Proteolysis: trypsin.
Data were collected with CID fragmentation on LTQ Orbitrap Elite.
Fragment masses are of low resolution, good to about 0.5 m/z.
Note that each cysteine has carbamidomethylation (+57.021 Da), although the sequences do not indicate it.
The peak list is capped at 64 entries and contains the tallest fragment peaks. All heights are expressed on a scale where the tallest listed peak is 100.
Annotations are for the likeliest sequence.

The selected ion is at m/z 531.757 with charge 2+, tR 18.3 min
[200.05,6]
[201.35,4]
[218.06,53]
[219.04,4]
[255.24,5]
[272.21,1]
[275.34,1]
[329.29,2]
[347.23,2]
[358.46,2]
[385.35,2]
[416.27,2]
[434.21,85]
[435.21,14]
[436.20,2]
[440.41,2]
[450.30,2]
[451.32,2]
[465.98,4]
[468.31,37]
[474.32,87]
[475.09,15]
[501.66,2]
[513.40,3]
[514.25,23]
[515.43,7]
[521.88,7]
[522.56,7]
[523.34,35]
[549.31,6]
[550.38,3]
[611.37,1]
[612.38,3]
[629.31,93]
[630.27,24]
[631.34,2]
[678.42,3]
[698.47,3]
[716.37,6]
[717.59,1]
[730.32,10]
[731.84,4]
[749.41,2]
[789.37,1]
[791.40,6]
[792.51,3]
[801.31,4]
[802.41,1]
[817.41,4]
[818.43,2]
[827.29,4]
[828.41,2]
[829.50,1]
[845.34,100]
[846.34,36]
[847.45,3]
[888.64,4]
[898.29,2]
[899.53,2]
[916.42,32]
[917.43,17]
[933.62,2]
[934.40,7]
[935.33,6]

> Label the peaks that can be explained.
347.23: y3 +EAK; 434.21: y4 +S; 549.31: y5 +D; 678.42: y6 +E; 791.40: y7 +L; 474.32: y8++ +R; 385.35: b3 +DRL; 514.25: b4 +E; 629.31: b5 +D; 716.37: b6 +S; 845.34: b7 +E; 916.42: b8 +A; 329.29: y3-H2O; 416.27: y4-H2O; 255.24: b2-NH3; 698.47: b6-H2O; 827.29: b7-H2O; 817.41: a7; 218.06: y2 or y4++; 435.21: y4 iso1; 515.43: b4 iso1; 550.38: y5 iso1; 630.27: b5 iso1; 792.51: y7 iso1; 846.34: b7 iso1; 917.43: b8 iso1

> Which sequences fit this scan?
DRLEDSEAK
Match confidence: 99%
Lower-ranked matches: none close

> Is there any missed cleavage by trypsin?
The sequence shows 1: after R2.

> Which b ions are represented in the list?
b3, b4, b5, b6, b7 and b8.

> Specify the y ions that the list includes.
y3, y4, y5, y6, y7 and y8.